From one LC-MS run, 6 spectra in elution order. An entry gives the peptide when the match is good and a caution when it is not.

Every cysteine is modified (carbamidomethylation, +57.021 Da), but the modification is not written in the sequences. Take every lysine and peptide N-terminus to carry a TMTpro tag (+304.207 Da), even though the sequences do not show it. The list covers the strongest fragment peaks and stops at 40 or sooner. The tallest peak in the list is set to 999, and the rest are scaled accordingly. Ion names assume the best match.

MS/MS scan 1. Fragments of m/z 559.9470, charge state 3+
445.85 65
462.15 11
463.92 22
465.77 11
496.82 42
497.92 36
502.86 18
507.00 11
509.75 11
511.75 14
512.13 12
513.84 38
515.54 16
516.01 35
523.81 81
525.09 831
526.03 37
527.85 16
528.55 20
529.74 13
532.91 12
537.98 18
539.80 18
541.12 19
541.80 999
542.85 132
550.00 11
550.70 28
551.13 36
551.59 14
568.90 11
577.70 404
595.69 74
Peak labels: no ion series assigned
Best hit: unidentified

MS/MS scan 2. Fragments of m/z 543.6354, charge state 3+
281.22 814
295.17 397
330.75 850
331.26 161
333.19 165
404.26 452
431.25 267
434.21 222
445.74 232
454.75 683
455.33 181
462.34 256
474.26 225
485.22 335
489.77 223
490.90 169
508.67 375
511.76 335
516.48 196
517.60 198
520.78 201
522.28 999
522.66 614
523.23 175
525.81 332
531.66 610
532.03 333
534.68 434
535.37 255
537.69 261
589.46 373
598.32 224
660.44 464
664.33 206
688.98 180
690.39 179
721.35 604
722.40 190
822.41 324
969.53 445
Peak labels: no ion series assigned
Best hit: unassigned

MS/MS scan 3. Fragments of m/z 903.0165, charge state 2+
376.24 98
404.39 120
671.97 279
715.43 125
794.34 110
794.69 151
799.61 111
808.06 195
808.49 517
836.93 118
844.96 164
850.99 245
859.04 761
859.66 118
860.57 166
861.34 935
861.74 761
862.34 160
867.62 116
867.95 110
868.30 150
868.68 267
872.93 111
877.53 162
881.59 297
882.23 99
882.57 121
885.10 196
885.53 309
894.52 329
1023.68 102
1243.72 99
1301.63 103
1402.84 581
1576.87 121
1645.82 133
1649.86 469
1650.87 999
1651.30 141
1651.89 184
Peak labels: no ion series assigned
Best hit: none found

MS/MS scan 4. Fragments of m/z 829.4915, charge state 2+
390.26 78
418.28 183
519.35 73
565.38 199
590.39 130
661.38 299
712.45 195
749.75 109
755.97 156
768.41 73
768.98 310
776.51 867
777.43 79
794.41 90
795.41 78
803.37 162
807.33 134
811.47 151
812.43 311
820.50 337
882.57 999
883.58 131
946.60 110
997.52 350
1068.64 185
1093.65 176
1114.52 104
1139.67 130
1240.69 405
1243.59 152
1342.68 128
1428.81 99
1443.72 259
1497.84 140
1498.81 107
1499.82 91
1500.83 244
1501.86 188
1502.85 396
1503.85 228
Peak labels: no ion series assigned
Best hit: unidentified

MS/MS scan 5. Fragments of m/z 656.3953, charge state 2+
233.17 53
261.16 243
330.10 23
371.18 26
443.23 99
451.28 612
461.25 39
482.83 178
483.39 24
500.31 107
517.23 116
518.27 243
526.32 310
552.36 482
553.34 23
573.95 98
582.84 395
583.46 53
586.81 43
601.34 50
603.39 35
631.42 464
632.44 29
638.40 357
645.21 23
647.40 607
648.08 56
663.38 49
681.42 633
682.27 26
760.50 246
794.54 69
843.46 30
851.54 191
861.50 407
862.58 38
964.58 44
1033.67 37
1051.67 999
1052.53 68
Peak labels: no ion series assigned
Best hit: unknown

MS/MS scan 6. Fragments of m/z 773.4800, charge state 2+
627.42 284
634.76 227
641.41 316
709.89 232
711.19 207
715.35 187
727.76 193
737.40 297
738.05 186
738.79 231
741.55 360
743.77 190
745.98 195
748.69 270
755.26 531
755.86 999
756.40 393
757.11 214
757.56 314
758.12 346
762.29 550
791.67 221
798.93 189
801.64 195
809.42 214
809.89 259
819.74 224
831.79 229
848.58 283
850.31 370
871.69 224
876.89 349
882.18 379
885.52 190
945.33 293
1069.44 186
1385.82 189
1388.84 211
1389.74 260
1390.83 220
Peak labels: no ion series assigned
Best hit: unidentified

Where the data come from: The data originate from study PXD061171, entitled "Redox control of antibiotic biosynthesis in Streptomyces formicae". Organism: Streptomyces formicae. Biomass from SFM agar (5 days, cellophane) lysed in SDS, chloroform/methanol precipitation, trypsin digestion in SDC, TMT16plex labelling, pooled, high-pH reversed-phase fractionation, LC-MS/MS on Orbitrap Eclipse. Sample conditions: material: whole-cell biomass; medium: SFM agar; time: 5 days growth. Proteins were proteolysed with trypsin. Mass spectrometer Orbitrap Eclipse, fragmentation CID. Fragment m/z values are accurate only to about 0.5.